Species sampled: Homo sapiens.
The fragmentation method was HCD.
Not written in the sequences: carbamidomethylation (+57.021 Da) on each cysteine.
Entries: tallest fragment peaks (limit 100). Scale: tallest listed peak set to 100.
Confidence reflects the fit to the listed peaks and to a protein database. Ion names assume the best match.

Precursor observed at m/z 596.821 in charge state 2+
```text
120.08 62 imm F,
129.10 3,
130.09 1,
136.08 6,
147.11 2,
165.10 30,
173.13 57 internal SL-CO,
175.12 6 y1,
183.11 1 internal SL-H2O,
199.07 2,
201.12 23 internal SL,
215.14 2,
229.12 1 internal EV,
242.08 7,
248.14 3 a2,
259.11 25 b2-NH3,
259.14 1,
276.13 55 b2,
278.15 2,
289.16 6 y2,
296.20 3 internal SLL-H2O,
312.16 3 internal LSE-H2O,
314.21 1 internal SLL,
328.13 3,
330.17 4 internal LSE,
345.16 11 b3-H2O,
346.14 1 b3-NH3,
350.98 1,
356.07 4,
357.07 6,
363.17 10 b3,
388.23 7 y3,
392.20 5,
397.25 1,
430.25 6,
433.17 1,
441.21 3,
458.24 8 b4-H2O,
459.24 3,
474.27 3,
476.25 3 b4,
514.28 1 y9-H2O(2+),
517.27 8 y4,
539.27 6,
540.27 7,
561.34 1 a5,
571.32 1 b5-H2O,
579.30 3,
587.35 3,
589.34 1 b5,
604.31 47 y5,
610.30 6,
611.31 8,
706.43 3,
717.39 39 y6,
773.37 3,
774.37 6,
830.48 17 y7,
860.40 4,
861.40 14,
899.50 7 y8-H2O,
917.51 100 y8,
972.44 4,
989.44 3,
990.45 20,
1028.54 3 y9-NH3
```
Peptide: FQSLLSEVNR
Match confidence: secure
Modifications: none
Molecular formula: C52H85N15O17
Theoretical neutral mass: 1191.6248 Da
From protein: Serpin B8 (SERPINB8, P50452)
Residues: 70-79
Observed mass: 1191.627 Da
Order not shown by the fragments: F1-Q2